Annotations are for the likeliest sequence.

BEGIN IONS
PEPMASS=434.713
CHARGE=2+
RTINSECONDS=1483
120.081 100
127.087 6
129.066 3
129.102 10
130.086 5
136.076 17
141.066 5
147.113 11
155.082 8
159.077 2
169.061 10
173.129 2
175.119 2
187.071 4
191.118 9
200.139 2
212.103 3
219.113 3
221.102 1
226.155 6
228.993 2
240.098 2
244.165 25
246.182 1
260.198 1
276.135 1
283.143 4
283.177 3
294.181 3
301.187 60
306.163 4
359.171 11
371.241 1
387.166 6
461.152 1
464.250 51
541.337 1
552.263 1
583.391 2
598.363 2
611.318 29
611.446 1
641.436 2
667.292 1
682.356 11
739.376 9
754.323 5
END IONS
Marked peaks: [(147.113, "y1"), (244.165, "y2"), (301.187, "y3"), (464.250, "y4"), (611.318, "y5"), (306.163, "y5++"), (682.356, "y6"), (739.376, "y7"), (187.071, "b2"), (129.102, "y1-H2O"), (130.086, "y1-NH3"), (226.155, "y2-H2O"), (283.177, "y3-H2O"), (169.061, "b2-H2O"), (240.098, "b3-H2O"), (387.166, "b4-H2O"), (159.077, "a2"), (127.087, "GP-CO internal"), (129.066, "GA internal"), (155.082, "GP internal"), (191.118, "AF-CO internal"), (219.113, "AF internal"), (276.135, "GAF internal"), (120.081, "immonium F"), (136.076, "immonium Y")]
Plausible peptides:
1. EGAFYGPK	99%
PTMs: none | Molecular formula: C41H57N9O12 | Share of listed intensity explained: 88% | Cleavages seen: 7 of 7

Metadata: Experimental condition: organism: Metallosphaera javensis and Candidatus Micrarchaeota ARM-1; material: whole cells; treatment: co-culture with symbiont ARM-1. Proteins were subjected to digestion with trypsin. Acquired on Orbitrap Exploris 480 with HCD.